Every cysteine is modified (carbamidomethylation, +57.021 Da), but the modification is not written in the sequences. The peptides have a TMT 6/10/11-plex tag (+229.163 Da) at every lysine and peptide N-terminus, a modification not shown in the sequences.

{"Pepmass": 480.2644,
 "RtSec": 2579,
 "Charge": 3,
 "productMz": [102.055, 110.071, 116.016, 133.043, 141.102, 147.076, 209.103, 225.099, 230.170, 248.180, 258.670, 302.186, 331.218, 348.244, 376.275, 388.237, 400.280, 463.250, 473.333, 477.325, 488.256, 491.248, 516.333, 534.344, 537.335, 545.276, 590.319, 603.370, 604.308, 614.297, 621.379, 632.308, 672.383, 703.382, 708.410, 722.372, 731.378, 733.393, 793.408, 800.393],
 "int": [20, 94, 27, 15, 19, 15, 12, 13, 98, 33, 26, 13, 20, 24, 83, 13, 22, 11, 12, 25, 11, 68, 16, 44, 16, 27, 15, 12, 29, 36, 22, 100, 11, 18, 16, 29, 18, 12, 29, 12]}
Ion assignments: 102.055: imm(E) | 230.170: cleaved tag | 258.670: y3-H2O++ | 302.186: y4-H2O++ | 331.218: a1+ | 376.275: y1+ | 477.325: y2+ | 488.256: b2+ | 516.333: y3-H2O+ | 534.344: y3+ | 545.276: b3+ | 603.370: y4-H2O+ | 614.297: b4-H2O+ | 621.379: y4+ | 632.308: b4+ | 703.382: a5+ | 708.410: y5+ | 731.378: b5+ | 800.393: b6-H2O+
First choice: EEGSVSSGTK 0.99
Modifications: only the fixed ones
Chemical formula: C54[13C]8H105N13[15N]2O23
Precursor error: -0.2 ppm
Matched intensity: 54%
Protein: Fibrinogen alpha chain (FGA, P02672)
Species: Bos taurus
Neutral mass: 1437.771 Da

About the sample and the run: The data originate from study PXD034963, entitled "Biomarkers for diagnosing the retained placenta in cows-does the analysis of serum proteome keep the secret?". This sample is of Bos taurus origin. The sample: material: serum; time: 12-24 h after calving; mixed groups: retained placenta and physiologic puerperium samples plus pooled internal standard. Cleaved with trypsin. The spectra were recorded on Q Exactive.